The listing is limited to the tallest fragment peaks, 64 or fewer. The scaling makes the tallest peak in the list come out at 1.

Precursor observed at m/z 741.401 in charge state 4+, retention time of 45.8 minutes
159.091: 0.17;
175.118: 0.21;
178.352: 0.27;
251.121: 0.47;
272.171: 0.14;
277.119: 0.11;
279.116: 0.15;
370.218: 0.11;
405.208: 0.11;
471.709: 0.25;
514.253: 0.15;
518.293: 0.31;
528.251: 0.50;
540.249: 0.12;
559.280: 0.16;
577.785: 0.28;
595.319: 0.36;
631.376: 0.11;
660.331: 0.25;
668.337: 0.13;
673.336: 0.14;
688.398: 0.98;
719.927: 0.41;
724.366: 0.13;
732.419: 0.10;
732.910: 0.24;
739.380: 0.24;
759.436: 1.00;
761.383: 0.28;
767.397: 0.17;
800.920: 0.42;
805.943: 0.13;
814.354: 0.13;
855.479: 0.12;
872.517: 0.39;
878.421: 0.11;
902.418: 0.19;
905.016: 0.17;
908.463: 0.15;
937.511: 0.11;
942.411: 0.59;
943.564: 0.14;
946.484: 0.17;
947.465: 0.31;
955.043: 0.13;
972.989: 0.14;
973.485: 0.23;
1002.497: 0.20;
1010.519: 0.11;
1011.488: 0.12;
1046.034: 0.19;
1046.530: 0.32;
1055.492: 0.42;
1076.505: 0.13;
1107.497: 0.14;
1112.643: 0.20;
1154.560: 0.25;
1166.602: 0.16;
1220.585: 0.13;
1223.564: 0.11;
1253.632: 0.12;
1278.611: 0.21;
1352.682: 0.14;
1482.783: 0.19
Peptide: SM[+15.9949]TQHNVGALVVVKPGEQQALAGIITER (0.99)
Chemical formula: C127H216N38O41S
Matched intensity: 51%
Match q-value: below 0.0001
Peak identities: y1 (175.118), y3 (405.208), y4 (518.293), y5 (631.376), y6 (688.398), y7 (759.436), y8 (872.517), y9 (943.564), y14 (1482.783), y15²⁺ (805.943), y16²⁺ (855.479), y17²⁺ (905.016), b7 (814.354), b9 (942.411), b9²⁺ (471.709), b10 (1055.492), b10²⁺ (528.251), b11 (1154.560), b11²⁺ (577.785), b12 (1253.632), b13 (1352.682), b18²⁺ (946.484), b19²⁺ (1010.519), b20²⁺ (1046.034), b23²⁺ (1166.602), b13-NH3²⁺ (668.337), b20²⁺ 13C (1046.530)
Probably co-isolated: AHPGNPVISEFEWTTGETPR/3 at m/z 742.36, with y2 (272.171), y5 (559.280), y6 (660.331), b7 (673.336), y7 (761.383), b10 (1002.497), y9 (1076.505), y10 (1223.564), b12 (1278.611)

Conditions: The sample was taken from Arabidopsis thaliana. Experimental condition: material: whole seedlings; time: 11 days old. Enzymatic digestion was performed using trypsin. For these measurements the instrument was Orbitrap Fusion Lumos and fragmentation was done by HCD.